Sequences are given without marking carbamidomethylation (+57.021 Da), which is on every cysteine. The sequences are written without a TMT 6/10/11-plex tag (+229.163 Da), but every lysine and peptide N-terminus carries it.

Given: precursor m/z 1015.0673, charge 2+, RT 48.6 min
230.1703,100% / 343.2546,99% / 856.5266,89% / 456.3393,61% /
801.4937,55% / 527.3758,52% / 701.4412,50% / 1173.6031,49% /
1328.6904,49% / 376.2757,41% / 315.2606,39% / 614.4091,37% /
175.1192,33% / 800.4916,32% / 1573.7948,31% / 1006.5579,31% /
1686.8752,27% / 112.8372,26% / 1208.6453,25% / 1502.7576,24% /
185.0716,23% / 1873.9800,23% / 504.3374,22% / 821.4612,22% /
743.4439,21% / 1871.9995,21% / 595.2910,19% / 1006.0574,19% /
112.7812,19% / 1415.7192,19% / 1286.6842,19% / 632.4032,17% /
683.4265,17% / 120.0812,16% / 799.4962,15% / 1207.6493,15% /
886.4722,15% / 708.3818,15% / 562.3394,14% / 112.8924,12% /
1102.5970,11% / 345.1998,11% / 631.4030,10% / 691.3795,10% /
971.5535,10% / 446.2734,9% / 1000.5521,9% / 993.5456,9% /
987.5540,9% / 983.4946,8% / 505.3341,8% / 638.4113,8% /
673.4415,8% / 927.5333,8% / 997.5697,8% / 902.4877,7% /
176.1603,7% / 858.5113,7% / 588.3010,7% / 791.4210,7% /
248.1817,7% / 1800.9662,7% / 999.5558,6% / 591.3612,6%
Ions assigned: 175.1192 -> y1+ +R; 446.2734 -> y4+ +SAL; 743.4439 -> y7+ +PTV; 856.5266 -> y8+ +L; 971.5535 -> y9+ +D; 1102.5970 -> y10+ +M; 1328.6904 -> y12+ +PE; 1415.7192 -> y13+ +S; 1502.7576 -> y14+ +S; 1573.7948 -> y15+ +A; 1686.8752 -> y16+ +I; 343.2546 -> b1+ +I; 456.3393 -> b2+ +I; 527.3758 -> b3+ +A; 614.4091 -> b4+ +S; 701.4412 -> b5+ +S; 927.5333 -> b7+ +PE; 1173.6031 -> b9+ +MD; 1286.6842 -> b10+ +L; 683.4265 -> b5-H2O+; 315.2606 -> a1+; 673.4415 -> a5+; 1006.0574 -> p-H2O++; 1006.5579 -> p-NH3++; 230.1703 -> intact tag
Proposed peptide: IIASSPEMDLPTVSALR
Posterior probability: 99%
Lower-ranked matches: none close
Modified residues: only the fixed ones; Elemental formula: C86[13C]4H154N21[15N]O28S; Precursor error: +3.6 ppm; Matched intensity: 60%; Taxon: Rattus norvegicus; Neutral mass: 2028.120 Da

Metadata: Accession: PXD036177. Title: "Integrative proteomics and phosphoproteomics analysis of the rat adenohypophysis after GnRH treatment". The material is from Rattus norvegicus. Sample details: material: adenohypophysis; multiplexed conditions: negative control and GnRH (gonadorelin) treated. Digestion: trypsin. Fragment spectra were generated by HCD and measured on Q Exactive HF.